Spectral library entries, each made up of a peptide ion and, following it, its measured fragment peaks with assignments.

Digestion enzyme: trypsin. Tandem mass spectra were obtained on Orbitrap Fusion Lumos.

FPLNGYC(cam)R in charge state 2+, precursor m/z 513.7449
- peak 102.055 / 32
- peak 110.071 / 48
- peak 120.081 / 300 = F immonium
- peak 129.102 / 88
- peak 130.086 / 38
- peak 147.112 / 62
- peak 171.149 / 84
- peak 175.119 / 60 = y1
- peak 183.149 / 327 = internal-PL-28
- peak 185.165 / 80
- peak 195.074 / 41
- peak 197.128 / 38
- peak 199.144 / 65
- peak 199.180 / 87
- peak 211.144 / 144 = internal-PL
- peak 213.086 / 42
- peak 213.159 / 69
- peak 217.133 / 196 = a2
- peak 227.175 / 54
- peak 231.097 / 97
- peak 239.114 / 35
- peak 241.081 / 75
- peak 245.128 / 158 = b2
- peak 255.134 / 52
- peak 259.091 / 65
- peak 260.197 / 50
- peak 262.139 / 75
- peak 312.154 / 52
- peak 317.217 / 50
- peak 318.122 / 46 = y2-17
- peak 325.186 / 42 = internal-PLN
- peak 335.148 / 35 = y2
- peak 340.151 / 77
- peak 379.176 / 183
- peak 383.228 / 36
- peak 401.241 / 36
- peak 411.225 / 29
- peak 429.700 / 191
- peak 439.219 / 27
- peak 448.239 / 48
- peak 477.241 / 29
- peak 486.242 / 151
- peak 496.312 / 34
- peak 498.212 / 47 = y3
- peak 533.782 / 52
- peak 542.784 / 168
- peak 555.233 / 272 = y4
- peak 592.319 / 90
- peak 611.240 / 38
- peak 620.286 / 161
- peak 638.361 / 33
- peak 652.251 / 102 = y5-17
- peak 669.276 / 999 = y5
- peak 680.241 / 62
- peak 757.346 / 125
- peak 765.340 / 61 = y6-17
- peak 782.360 / 823 = y6
- peak 858.393 / 171
- peak 862.386 / 107 = y7-17
- peak 879.411 / 812 = y7
- peak 938.453 / 27
- peak 971.476 / 99
- peak 1009.453 / 49
- peak 1026.474 / 87 = precursor
Est. probability: 0.99

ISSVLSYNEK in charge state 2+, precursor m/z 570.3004
- peak 110.071 / 59
- peak 129.102 / 94 = y1-18
- peak 130.086 / 46 = y1-17
- peak 136.076 / 41 = Y immonium
- peak 141.102 / 64
- peak 147.113 / 106 = y1
- peak 159.113 / 166 = internal-SV-28
- peak 173.128 / 360 = a2
- peak 183.113 / 96 = b2-18
- peak 185.165 / 33 = internal-VL-28
- peak 187.107 / 76 = internal-SV
- peak 201.123 / 320 = b2
- peak 213.159 / 31 = internal-VL
- peak 218.149 / 62
- peak 244.092 / 37 = internal-NE
- peak 252.134 / 132
- peak 256.129 / 110 = internal-SSV-18
- peak 258.145 / 37 = y2-18
- peak 270.144 / 338 = b3-18
- peak 274.139 / 74 = internal-SSV
- peak 276.155 / 60 = y2
- peak 278.113 / 33 = internal-YN
- peak 282.180 / 36 = internal-SVL-18
- peak 288.155 / 47 = b3
- peak 300.191 / 30 = internal-SVL
- peak 310.175 / 58
- peak 341.217 / 53
- peak 359.228 / 51 = a4
- peak 365.146 / 33 = internal-SYN
- peak 367.172 / 34
- peak 369.213 / 134 = b4-18
- peak 373.171 / 113 = y3-17
- peak 387.224 / 103 = b4
- peak 390.198 / 261 = y3
- peak 407.156 / 36 = internal-YNE
- peak 478.231 / 31 = internal-LSYN
- peak 494.189 / 34 = internal-SYNE
- peak 536.230 / 42 = y4-17
- peak 553.260 / 262 = y4
- peak 607.274 / 33
- peak 609.302 / 32
- peak 622.283 / 30 = y5-18
- peak 623.269 / 55 = y5-17
- peak 640.292 / 763 = y5
- peak 660.390 / 33
- peak 722.379 / 29
- peak 735.366 / 36 = y6-18
- peak 736.352 / 41 = y6-17
- peak 753.376 / 999 = y6
- peak 773.476 / 83
- peak 791.401 / 57
- peak 809.411 / 59
- peak 852.447 / 223 = y7
- peak 910.539 / 129
- peak 922.477 / 36
- peak 939.477 / 741 = y8
- peak 990.484 / 30
- peak 1008.497 / 98 = y9-18
- peak 1026.508 / 797 = y9
- peak 1034.525 / 42
- peak 1064.551 / 82
- peak 1076.544 / 66
- peak 1094.559 / 142
- peak 1139.644 / 362
Est. probability: 0.99

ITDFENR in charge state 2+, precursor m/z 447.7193
- peak 112.087 / 13 = R-17 immonium
- peak 120.081 / 58 = F immonium
- peak 125.107 / 19
- peak 129.102 / 11
- peak 133.061 / 13
- peak 142.122 / 175
- peak 145.096 / 10
- peak 152.107 / 45
- peak 158.092 / 33 = y1-17
- peak 159.092 / 12
- peak 169.133 / 23
- peak 171.076 / 15
- peak 175.119 / 124 = y1
- peak 187.144 / 351 = a2
- peak 189.087 / 28 = internal-TD-28
- peak 197.128 / 30 = b2-18
- peak 215.139 / 118 = b2
- peak 217.080 / 40 = internal-TD
- peak 235.106 / 44 = internal-DF-28
- peak 246.144 / 10
- peak 247.145 / 10
- peak 249.124 / 11 = internal-FE-28
- peak 255.109 / 20
- peak 263.102 / 39 = internal-DF
- peak 272.134 / 114 = y2-17
- peak 277.119 / 30 = internal-FE
- peak 283.141 / 16 = y4(2+)
- peak 289.161 / 299 = y2
- peak 312.155 / 21 = b3-18
- peak 346.138 / 13 = internal-TDF-18
- peak 364.148 / 17 = internal-TDF
- peak 366.141 / 26
- peak 383.166 / 28
- peak 384.154 / 11
- peak 392.144 / 27 = internal-DFE
- peak 400.194 / 18 = y3-18
- peak 401.179 / 23 = y3-17
- peak 418.203 / 83 = y3
- peak 429.190 / 15
- peak 493.190 / 10 = internal-TDFE
- peak 530.234 / 12
- peak 531.220 / 15
- peak 548.241 / 52 = y4-17
- peak 565.271 / 720 = y4
- peak 662.286 / 15 = y5-18
- peak 663.275 / 45 = y5-17
- peak 680.298 / 889 = y5
- peak 737.322 / 43
- peak 747.300 / 13
- peak 763.336 / 52 = y6-18
- peak 764.318 / 59 = y6-17
- peak 781.345 / 999 = y6
- peak 791.331 / 68
Est. probability: 0.99

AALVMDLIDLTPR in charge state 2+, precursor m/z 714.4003
- peak 104.052 / 13 = M immonium
- peak 115.086 / 51 = a2
- peak 120.080 / 15
- peak 136.075 / 33
- peak 143.081 / 82 = b2
- peak 143.118 / 15
- peak 155.117 / 14
- peak 175.119 / 48 = y1
- peak 178.189 / 18
- peak 185.127 / 26 = internal-AL
- peak 185.165 / 84 = internal-LV-28
- peak 197.128 / 17
- peak 203.121 / 29 = internal-VM-28
- peak 211.144 / 137
- peak 213.159 / 44 = internal-LV
- peak 229.118 / 21 = internal-DL
- peak 231.115 / 15 = internal-VM
- peak 235.144 / 39
- peak 247.073 / 25 = internal-MD
- peak 255.144 / 56 = y2-17
- peak 256.165 / 567 = b3
- peak 263.138 / 26
- peak 272.171 / 151 = y2
- peak 274.121 / 24
- peak 284.196 / 28 = internal-ALV
- peak 294.181 / 19
- peak 327.239 / 108 = a4
- peak 329.193 / 30
- peak 342.200 / 15 = internal-DLI
- peak 346.140 / 57 = internal-VMD
- peak 355.234 / 107 = b4
- peak 356.193 / 15 = y3-17
- peak 360.159 / 40 = internal-MDL
- peak 371.193 / 18
- peak 373.221 / 98 = y3
- peak 387.205 / 21
- peak 392.181 / 14
- peak 442.277 / 21
- peak 457.227 / 17 = internal-DLID
- peak 459.226 / 25 = internal-LVMD
- peak 468.291 / 18 = y4-18
- peak 484.282 / 17
- peak 486.303 / 280 = y4
- peak 530.262 / 15
- peak 573.296 / 14
- peak 583.329 / 15
- peak 601.328 / 254 = y5
- peak 615.318 / 13
- peak 686.387 / 13
- peak 789.356 / 26
- peak 827.495 / 302 = y7
- peak 876.389 / 21
- peak 898.486 / 16
- peak 925.509 / 15
- peak 942.522 / 558 = y8
- peak 1004.450 / 37
- peak 1029.532 / 34
- peak 1055.533 / 16
- peak 1056.561 / 17
- peak 1073.563 / 999 = y9
- peak 1075.478 / 14
- peak 1128.585 / 16
- peak 1172.631 / 335 = y10
- peak 1285.697 / 28
Est. probability: 0.99

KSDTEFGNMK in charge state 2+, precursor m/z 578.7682
- peak 101.071 / 37
- peak 101.107 / 48 = a1
- peak 104.052 / 66 = M immonium
- peak 110.071 / 78
- peak 120.080 / 69 = F immonium
- peak 129.066 / 41
- peak 129.102 / 702 = y1-18
- peak 130.086 / 106 = y1-17
- peak 136.075 / 75
- peak 147.113 / 205 = y1
- peak 167.093 / 188
- peak 175.118 / 84
- peak 177.102 / 60
- peak 195.076 / 79
- peak 199.107 / 47 = b2-17
- peak 212.103 / 83
- peak 216.134 / 46 = b2
- peak 221.103 / 61
- peak 230.114 / 71
- peak 240.098 / 46
- peak 241.081 / 37
- peak 249.098 / 39
- peak 258.142 / 88
- peak 267.108 / 68
- peak 272.136 / 47
- peak 276.168 / 219
- peak 278.153 / 160 = y2
- peak 282.119 / 48
- peak 300.156 / 184
- peak 304.164 / 149
- peak 319.141 / 50 = internal-FGN
- peak 341.194 / 62
- peak 349.190 / 55
- peak 350.191 / 93
- peak 375.223 / 60
- peak 392.195 / 65 = y3
- peak 428.226 / 71
- peak 432.194 / 35 = y4-17
- peak 433.208 / 109
- peak 449.221 / 201 = y4
- peak 452.227 / 47
- peak 492.569 / 35
- peak 535.261 / 999
- peak 543.237 / 66 = b5-18
- peak 560.271 / 80
- peak 561.255 / 209 = b5
- peak 566.264 / 42
- peak 570.258 / 150 = precursor-17(2+)
- peak 596.284 / 179 = y5
- peak 611.270 / 39
- peak 651.306 / 41
- peak 673.806 / 73
- peak 674.299 / 64
- peak 725.324 / 76 = y6
- peak 757.389 / 143
- peak 803.381 / 35
- peak 826.376 / 165 = y7
- peak 862.360 / 41 = b8-17
- peak 879.385 / 114 = b8
- peak 941.400 / 282 = y8
- peak 1010.412 / 205
- peak 1028.432 / 662 = y9
- peak 1457.680 / 113
- peak 1475.691 / 459
Est. probability: 0.99